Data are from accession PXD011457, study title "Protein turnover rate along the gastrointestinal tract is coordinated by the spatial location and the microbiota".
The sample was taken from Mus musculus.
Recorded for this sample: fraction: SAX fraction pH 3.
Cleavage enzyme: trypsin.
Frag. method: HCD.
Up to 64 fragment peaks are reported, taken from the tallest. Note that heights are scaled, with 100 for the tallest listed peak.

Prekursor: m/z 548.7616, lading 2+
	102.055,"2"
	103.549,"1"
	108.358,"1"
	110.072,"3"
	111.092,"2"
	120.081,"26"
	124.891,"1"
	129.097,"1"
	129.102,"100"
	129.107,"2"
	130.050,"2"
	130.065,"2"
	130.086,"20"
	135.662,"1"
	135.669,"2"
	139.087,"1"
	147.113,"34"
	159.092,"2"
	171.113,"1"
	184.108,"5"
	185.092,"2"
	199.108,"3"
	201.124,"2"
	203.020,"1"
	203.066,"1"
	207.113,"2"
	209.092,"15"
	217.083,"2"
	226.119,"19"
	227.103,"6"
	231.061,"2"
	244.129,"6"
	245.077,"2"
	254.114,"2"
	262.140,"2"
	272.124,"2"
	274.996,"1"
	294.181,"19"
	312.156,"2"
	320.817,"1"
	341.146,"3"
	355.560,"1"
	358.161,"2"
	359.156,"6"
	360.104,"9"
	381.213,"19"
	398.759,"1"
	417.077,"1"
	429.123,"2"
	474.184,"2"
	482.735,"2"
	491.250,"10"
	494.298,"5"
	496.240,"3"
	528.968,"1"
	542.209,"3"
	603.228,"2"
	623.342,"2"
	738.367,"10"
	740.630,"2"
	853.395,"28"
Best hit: DKDDELSFK, probability 99%
Theoretical neutral mass: 1095.5084 Da; Precursor error: +0.2 ppm; Bonds covered: 8 of 8; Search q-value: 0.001; Residues whose order the peaks leave open: none
Explained peaks: {"y1+": 147.113, "y2+": 294.181, "y3+": 381.213, "y4+": 494.298, "y5+": 623.342, "y6+": 738.367, "y7+": 853.395, "y8++": 491.250, "b2+": 244.129, "b3+": 359.156, "b4+": 474.184, "b5+": 603.228, "y1-H2O+": 129.102, "y1-NH3+": 130.086, "y8-NH3++": 482.735, "b2-H2O+": 226.119, "b2-NH3+": 227.103, "b3-H2O+": 341.146, "LS internal": 201.124, "DD-CO internal": 203.066, "DE-CO internal": 217.083, "DD internal": 231.061, "DE internal": 245.077, "DEL internal": 358.161, "DDE internal": 360.104, "imm E": 102.055, "imm F": 120.081}